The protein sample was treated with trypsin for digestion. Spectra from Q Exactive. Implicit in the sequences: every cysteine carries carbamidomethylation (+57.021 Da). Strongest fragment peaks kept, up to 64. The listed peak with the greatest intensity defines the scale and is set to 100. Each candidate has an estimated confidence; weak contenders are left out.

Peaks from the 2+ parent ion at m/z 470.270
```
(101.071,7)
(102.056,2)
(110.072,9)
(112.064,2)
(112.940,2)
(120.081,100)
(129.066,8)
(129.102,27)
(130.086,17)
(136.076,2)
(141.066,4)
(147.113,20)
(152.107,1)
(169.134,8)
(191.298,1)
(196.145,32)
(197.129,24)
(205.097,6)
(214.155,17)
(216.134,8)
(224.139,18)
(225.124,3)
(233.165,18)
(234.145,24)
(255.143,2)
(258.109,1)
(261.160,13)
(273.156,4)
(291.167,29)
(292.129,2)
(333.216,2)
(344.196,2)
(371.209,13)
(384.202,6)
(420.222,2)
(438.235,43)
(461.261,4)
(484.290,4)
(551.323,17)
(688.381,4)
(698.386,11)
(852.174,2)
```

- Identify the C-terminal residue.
  That is lysine (K).

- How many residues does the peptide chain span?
  It has 8 residues.

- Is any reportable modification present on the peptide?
  No, none to report.

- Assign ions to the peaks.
  m/z 147.113: y1
m/z 234.145: y2
m/z 291.167: y3
m/z 438.235: y4
m/z 551.323: y5
m/z 698.386: y6
m/z 129.102: y1-H2O
m/z 130.086: y1-NH3
m/z 216.134: y2-H2O
m/z 273.156: y3-H2O
m/z 420.222: y4-H2O
m/z 224.139: b2-H2O
m/z 225.124: b2-NH3
m/z 371.209: b3-H2O
m/z 484.290: b4-H2O
m/z 688.381: b6-H2O
m/z 101.071: a1
m/z 214.155: a2
m/z 461.261: precursor-H2O++
m/z 205.097: internal-FG
m/z 233.165: internal-LF-CO
m/z 261.160: internal-LF
m/z 292.129: internal-FGS
m/z 120.081: imm F

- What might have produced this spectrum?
  1) QLFLFGSK, very strong

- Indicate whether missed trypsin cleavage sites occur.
  Missed sites: 0.